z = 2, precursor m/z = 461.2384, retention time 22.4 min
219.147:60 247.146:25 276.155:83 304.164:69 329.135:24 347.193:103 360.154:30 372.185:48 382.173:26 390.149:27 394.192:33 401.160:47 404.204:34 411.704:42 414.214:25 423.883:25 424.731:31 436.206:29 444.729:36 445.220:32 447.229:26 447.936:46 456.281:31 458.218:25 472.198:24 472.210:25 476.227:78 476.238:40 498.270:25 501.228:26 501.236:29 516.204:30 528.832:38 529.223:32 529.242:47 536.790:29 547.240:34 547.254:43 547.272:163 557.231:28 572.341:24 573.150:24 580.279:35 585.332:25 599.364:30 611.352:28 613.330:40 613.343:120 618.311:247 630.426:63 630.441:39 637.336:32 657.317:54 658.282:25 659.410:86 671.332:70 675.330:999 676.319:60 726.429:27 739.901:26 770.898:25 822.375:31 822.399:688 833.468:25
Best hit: VFGAAEAEK
Probability: 0.99
Competing matches: n/a
Molecular formula: C41H64N10O14
Theoretical neutral mass: 920.4603 Da
Precursor neutral mass: 920.462 Da
Residues the ladder does not order: E8-K9
Explained peaks: a2 (219.147), b2 (247.146), y2 (276.155), b3 (304.164), y3 (347.193), y8++ (411.704), y4-H2O (458.218), y4 (476.238), y5 (547.272), y6 (618.311), y7-H2O (657.317), y7 (675.330), y8 (822.399)

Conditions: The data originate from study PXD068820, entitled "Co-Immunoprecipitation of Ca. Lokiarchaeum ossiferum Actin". Source species: Candidatus Lokiarchaeum ossiferum. Recorded for this sample: material: formaldehyde-crosslinked cell lysate; treatment: anti-Lokiactin antibody pull-down; extract: immunoprecipitation, on-bead digest. Enzymatic digestion was performed using trypsin. Source instrument: timsTOF HT.